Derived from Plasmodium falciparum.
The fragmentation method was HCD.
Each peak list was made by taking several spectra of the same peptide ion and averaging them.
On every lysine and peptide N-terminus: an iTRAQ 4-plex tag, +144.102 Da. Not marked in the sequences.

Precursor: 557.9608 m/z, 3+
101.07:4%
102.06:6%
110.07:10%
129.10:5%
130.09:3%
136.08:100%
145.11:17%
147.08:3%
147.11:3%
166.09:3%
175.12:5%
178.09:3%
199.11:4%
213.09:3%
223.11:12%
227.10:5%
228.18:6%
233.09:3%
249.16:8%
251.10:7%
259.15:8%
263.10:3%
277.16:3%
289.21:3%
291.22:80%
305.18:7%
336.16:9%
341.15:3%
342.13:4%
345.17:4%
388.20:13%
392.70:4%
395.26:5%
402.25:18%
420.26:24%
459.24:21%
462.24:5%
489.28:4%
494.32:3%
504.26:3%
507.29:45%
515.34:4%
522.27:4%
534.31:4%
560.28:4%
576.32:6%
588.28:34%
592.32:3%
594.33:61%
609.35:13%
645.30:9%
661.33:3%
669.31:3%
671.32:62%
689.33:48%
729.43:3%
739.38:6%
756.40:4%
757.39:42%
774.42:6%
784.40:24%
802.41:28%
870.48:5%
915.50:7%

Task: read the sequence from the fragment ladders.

The precursor at m/z 557.9608 with charge 3+ has a neutral mass of 1670.861 Da.

Here is the y series, read from the C-terminus and starting from water plus a proton (19.018):
y1 291.22: +272.20 = K(+144.10)
y2 420.26: +129.04 = E
y3 507.29: +87.03 = S
y4 594.33: +87.04 = S
y5 757.39: +163.06 = Y
y6 870.48: +113.09 = L/I
MH+ minus the last y ion: 801.39 = a gap, not read here

The b series is read from the N-terminus and starts from a proton (1.007):
b1 259.15: +258.14 = N with the terminal +144.10
b2 388.20: +129.05 = E
b3 459.24: +71.04 = A
b4 588.28: +129.04 = E
b5 689.33: +101.05 = T
b6 802.41: +113.08 = L/I
b7 915.50: +113.09 = L/I

With a calculated mass of 1670.861 Da, NEAETLIYSSEK is the matched peptide. The masses do not tell L from I, so that choice is not read from the ladders.

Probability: 99%
Assignments: 136.08 -> immonium Y, 291.22 -> y1+, 671.32 -> b5-H2O+, 594.33 -> y4+, 689.33 -> b5+, 507.29 -> y3+, 757.39 -> y5+, 588.28 -> b4+, 802.41 -> b6+, 420.26 -> y2+, 784.40 -> b6-H2O+, 459.24 -> b3+, 402.25 -> y2-H2O+, 145.11 -> tag ion, 388.20 -> b2+, 223.11 -> internal-YS-CO, 259.15 -> b1+, 249.16 -> internal-IY-CO, 915.50 -> b7+, 251.10 -> internal-YS, 739.38 -> y5-H2O+, 576.32 -> y4-H2O+, 102.06 -> immonium E, 774.42 -> a6+, 870.48 -> y6+, 489.28 -> y3-H2O+, 560.28 -> a4+, 233.09 -> internal-YS-H2O, 661.33 -> a5+, 277.16 -> internal-IY